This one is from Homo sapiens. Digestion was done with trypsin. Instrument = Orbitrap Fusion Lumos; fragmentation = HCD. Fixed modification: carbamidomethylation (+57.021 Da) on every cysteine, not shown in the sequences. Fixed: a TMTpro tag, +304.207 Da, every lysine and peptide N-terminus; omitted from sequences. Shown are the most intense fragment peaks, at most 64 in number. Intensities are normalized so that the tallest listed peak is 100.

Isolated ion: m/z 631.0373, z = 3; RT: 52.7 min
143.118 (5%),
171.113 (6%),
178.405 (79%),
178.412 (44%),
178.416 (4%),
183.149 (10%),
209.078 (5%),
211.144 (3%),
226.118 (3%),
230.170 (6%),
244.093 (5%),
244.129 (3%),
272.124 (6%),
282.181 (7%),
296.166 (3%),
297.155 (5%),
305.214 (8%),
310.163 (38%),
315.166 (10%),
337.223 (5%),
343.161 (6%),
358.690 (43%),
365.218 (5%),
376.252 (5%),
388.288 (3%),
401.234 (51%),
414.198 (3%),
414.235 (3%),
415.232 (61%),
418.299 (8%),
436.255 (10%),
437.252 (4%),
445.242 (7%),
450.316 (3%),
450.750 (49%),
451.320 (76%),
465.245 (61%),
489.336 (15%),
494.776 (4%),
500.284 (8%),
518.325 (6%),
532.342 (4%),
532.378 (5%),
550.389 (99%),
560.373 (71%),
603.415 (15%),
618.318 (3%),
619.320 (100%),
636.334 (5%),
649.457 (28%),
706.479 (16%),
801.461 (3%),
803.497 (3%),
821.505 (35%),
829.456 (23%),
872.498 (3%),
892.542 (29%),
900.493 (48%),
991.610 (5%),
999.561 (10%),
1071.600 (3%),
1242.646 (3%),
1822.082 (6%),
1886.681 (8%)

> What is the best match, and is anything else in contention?
CPGPLAVAN(+0.98)GVVK
P(correct): 99%

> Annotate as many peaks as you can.
451.32 y1+; 550.39 y2+; 649.46 y3+; 706.48 y4+; 821.51 y5+; 892.54 y6+; 991.61 y7+; 465.25 b1+; 619.32 b3+; 829.46 b5+; 900.49 b6+; 999.56 b7+; 1242.65 b10+; 532.38 y2-H2O+; 437.25 a1+; 801.46 a5+; 872.50 a6+; 143.12 internal AV-CO; 171.11 internal AV; 183.15 internal PL-CO; 211.14 internal PL; 244.09 internal AN(+0.98)G; 272.12 internal N(+0.98)GV; 282.18 internal PLA; 343.16 internal VAN(+0.98)G; 365.22 internal PGPL; 436.26 internal PGPLA; 305.21 cleaved tag

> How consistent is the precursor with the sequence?
Against the calculated m/z of 631.0371, the error is +0.4 ppm.

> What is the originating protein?
SEC23-interacting protein (SEC23IP, Q9Y6Y8), residues 604 to 616.